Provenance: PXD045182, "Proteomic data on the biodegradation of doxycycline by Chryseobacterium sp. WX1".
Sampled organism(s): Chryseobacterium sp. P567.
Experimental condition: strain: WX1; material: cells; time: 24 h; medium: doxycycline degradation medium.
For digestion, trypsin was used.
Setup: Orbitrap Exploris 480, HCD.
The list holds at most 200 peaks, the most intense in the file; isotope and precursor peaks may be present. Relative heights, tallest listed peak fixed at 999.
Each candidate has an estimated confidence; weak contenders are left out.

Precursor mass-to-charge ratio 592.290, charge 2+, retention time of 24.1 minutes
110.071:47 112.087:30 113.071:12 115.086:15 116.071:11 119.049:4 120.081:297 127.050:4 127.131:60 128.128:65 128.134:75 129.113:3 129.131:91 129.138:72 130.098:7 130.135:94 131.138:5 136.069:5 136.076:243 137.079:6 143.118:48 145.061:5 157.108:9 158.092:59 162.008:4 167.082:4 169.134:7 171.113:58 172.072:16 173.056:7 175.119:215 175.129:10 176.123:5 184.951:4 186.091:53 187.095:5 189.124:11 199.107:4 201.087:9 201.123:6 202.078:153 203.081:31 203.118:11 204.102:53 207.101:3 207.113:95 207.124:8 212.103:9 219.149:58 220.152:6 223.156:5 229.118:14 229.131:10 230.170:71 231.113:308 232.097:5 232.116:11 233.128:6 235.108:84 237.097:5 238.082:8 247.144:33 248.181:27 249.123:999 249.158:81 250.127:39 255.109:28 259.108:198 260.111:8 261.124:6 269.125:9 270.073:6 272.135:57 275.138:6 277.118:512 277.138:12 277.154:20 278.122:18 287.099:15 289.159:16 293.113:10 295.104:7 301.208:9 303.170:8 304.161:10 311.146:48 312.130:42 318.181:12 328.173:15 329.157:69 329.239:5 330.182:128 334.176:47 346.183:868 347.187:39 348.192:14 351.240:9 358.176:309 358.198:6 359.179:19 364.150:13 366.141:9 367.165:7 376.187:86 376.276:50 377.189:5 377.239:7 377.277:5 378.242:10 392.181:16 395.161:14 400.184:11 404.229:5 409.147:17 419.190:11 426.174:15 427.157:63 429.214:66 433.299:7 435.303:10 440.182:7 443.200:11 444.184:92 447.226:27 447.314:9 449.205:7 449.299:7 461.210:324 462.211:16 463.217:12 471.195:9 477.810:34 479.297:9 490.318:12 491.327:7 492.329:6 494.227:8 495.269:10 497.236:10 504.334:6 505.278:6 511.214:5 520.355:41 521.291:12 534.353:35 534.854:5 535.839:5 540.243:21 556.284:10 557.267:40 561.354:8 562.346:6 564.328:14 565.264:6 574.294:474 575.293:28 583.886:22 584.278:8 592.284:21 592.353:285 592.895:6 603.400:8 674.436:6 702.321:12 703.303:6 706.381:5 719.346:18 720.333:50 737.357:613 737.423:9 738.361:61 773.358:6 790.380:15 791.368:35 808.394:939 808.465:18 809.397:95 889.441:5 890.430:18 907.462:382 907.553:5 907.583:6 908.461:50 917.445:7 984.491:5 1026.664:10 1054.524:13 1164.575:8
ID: EFVAYIDGNR
Certainty: 0.99
Not ruled out: -
PTMs: none
Molecular formula: C53H78N14O17
Theoretical neutral mass: 1182.5669 Da
Share of listed intensity explained: 79%
Backbone bonds with an ion: 9 of 9
From protein: DNA gyrase subunit B (gyrB, A0A3G5Z5C6)
Neutral mass: 1182.565 Da
Annotated peaks:
112.087,imm. R-NH3
120.081,imm. F
127.131,tag reporter
128.128,tag reporter
128.134,tag reporter
129.113,imm. R
129.131,tag reporter
129.138,tag reporter
130.135,tag reporter
131.138,tag reporter
136.076,imm. Y
137.079,imm. Y isotope
143.118,VA-CO internal
145.061,DG-CO internal
157.108,y1-H2O
158.092,y1-NH3
171.113,VA internal
172.072,GN internal
173.056,DG internal
175.119,y1
176.123,y1 isotope
201.123,ID-CO internal
207.113,AY-CO internal
219.149,FV-CO internal
220.152,FV-CO internal isotope
229.118,ID internal
235.108,AY internal
247.144,FV internal
249.123,a2
249.158,YI-CO internal
250.127,a2 isotope
259.108,b2-H2O
260.111,b2-H2O isotope
272.135,y2-NH3
277.118,b2
277.154,YI internal
278.122,b2 isotope
287.099,DGN internal
289.159,y2
318.181,FVA internal
328.173,y3-H2O
329.157,y3-NH3
334.176,VAY internal
346.183,y3
347.187,y3 isotope
348.192,AYI internal
358.176,b3-H2O
359.179,b3-H2O isotope
376.187,b3
377.189,b3 isotope
392.181,YID internal
400.184,IDGN internal
429.214,b4-H2O
443.200,y4-H2O
444.184,y4-NH3
447.226,b4
449.205,YIDG internal
461.210,y4
462.211,y4 isotope
463.217,AYID internal
556.284,y5-H2O
557.267,y5-NH3
574.294,y5
575.293,y5 isotope
719.346,y6-H2O
720.333,y6-NH3
737.357,y6
738.361,y6 isotope
790.380,y7-H2O
791.368,y7-NH3
808.394,y7
809.397,y7 isotope
890.430,y8-NH3
907.462,y8
908.461,y8 isotope
1054.524,y9